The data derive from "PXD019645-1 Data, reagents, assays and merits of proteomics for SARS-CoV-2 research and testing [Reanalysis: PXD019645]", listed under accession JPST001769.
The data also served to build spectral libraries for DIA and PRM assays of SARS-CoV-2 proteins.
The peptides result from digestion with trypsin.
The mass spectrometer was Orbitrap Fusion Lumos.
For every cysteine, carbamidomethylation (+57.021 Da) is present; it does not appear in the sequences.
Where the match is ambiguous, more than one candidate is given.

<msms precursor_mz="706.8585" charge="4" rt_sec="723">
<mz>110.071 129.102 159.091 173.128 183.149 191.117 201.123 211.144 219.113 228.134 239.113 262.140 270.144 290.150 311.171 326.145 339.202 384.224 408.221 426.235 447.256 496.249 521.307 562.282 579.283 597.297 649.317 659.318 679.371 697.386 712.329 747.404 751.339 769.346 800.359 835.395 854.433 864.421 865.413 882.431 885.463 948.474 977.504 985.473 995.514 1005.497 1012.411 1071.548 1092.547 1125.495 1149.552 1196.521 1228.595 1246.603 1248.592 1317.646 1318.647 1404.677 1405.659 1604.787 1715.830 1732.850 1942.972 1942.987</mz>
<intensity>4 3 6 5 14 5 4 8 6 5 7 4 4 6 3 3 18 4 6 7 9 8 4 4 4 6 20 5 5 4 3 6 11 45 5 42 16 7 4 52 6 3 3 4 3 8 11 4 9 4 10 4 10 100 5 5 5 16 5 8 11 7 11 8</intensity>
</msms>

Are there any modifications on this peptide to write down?
Negative.

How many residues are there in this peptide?
Number of residues: 28.

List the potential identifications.
THSGLTDGIPLQSISAPGSGIWSDGKDK, 99%

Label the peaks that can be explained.
110.071 immonium H, 129.102 y1-H2O, 159.091 immonium W, 173.128 int SI-CO, 183.149 int IP-CO, 201.123 int SI, 211.144 int IP, 239.113 b2, 262.140 y2, 290.150 b6-H2O^2, 326.145 b3, 339.202 int PLQ, 426.235 int PLQS, 447.256 y4, 496.249 b5, 562.282 y5, 579.283 b6-H2O, 597.297 b6, 649.317 y6, 659.318 y13^2, 712.329 b7, 751.339 b8-H2O, 769.346 b8, 835.395 y7, 854.433 a9, 864.421 b9-H2O, 882.431 b9, 948.474 y8, 995.514 b21^2, 1005.497 y9, 1149.552 y11, 1228.595 y12-H2O, 1246.603 y12, 1317.646 y13, 1318.647 y13 M+1, 1404.677 y14, 1604.787 y16, 1732.850 y17, 1942.987 y19

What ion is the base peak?
m/z 1246.603 is due to y12, that is, the last 12 residues (PGSGIWSDGKDK), charge 1+.

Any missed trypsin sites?
The chain stayed uncut after K26, which makes 1.

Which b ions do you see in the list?
b2, b3, b5, b6, b7, b8, b9 and b21.